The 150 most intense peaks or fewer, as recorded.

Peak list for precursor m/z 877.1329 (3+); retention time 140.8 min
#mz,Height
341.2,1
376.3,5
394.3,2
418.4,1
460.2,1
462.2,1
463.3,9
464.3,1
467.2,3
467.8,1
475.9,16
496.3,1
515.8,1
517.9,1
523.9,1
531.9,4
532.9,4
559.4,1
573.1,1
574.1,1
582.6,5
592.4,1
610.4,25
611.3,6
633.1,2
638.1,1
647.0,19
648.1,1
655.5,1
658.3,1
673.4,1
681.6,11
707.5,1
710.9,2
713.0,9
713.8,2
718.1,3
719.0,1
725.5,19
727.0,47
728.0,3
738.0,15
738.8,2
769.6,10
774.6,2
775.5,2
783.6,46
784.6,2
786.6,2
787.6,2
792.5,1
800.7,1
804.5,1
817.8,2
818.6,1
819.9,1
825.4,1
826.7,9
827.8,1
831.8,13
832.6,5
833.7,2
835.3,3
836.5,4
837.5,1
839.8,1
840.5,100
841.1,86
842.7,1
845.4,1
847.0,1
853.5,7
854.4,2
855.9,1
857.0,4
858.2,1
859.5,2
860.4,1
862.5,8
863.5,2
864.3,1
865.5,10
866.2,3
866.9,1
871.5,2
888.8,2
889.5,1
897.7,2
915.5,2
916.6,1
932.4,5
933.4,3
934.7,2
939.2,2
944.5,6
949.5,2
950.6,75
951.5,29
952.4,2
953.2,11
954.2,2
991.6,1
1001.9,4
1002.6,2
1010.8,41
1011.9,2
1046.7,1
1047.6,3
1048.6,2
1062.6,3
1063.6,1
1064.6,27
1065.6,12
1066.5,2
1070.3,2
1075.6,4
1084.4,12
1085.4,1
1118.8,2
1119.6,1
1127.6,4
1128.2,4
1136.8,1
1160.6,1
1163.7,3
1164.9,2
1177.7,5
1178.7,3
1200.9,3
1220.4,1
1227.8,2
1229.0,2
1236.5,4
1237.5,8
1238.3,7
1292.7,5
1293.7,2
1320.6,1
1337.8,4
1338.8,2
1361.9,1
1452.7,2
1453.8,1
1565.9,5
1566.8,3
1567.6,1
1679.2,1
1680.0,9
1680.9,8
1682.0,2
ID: [+229.1629]-AK[+229.1629]EFGATEC[+57.0215]INPQDFSK[+229.1629] (confident)
Modified residues: a TMT 6/10/11-plex tag on the N-terminus, a TMT 6/10/11-plex tag on K2, carbamidomethylation on C9 and a TMT 6/10/11-plex tag on K17
Calculated monoisotopic mass: 2628.3826 Da
Bond coverage: 11 of 16
Annotated peaks: y1 376.3, y2 463.3, y3 610.4, y4 725.5, y5 853.5, y6 950.6, y6^2+ 475.9, y7 1064.6, y8 1177.7, y9 1337.8, b6 1062.6, b6^2+ 531.9, b7 1163.7, b7^2+ 582.6, b8 1292.7, b8^2+ 647.0, b9^2+ 727.0, b10 1565.9, b10^2+ 783.6, b11 1680.0, b11^2+ 840.5, b13^2+ 953.2, b14^2+ 1010.8, b15^2+ 1084.4, b16^2+ 1127.6, y5-17 836.5, y7-17 1047.6, b3-18 769.6, b10-18^2+ 774.6, b11-18^2+ 831.8, y2 isotope 464.3, y3 isotope 611.3, y5-17 isotope 837.5, y5 isotope 854.4, y6 isotope 951.5, y7-17 isotope 1048.6, b6 isotope 1063.6, y7 isotope 1065.6, y8 isotope 1178.7, b8 isotope 1293.7, y9 isotope 1338.8, b10 isotope 1566.8, b11 isotope 1680.9

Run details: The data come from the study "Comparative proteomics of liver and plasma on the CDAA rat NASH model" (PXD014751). Sample origin: Rattus norvegicus. Rats were fed a choline-deficient L-amino acid-defined (CDAA) diet with cholesterol to induce NASH or a choline-supplemented (CSAA) control diet, and liver and plasma were profiled by TMT proteomics at 12 weeks to find fibrosis-predictive plasma biomarkers. Healthy and diseased animals were distributed equally across TMT plexes, and the results were integrated with liver RNA-Seq and histology. Conditions of this sample: strain: Han Wistar (RjHan:WI); time: 12 weeks on diet; diet: CDAA and CSAA animals mixed in one TMT plex. Peptides were produced with trypsin as the protease. For these measurements the instrument was Orbitrap Fusion Lumos and fragmentation was done by CID. Fragment tolerance: 0.5 m/z.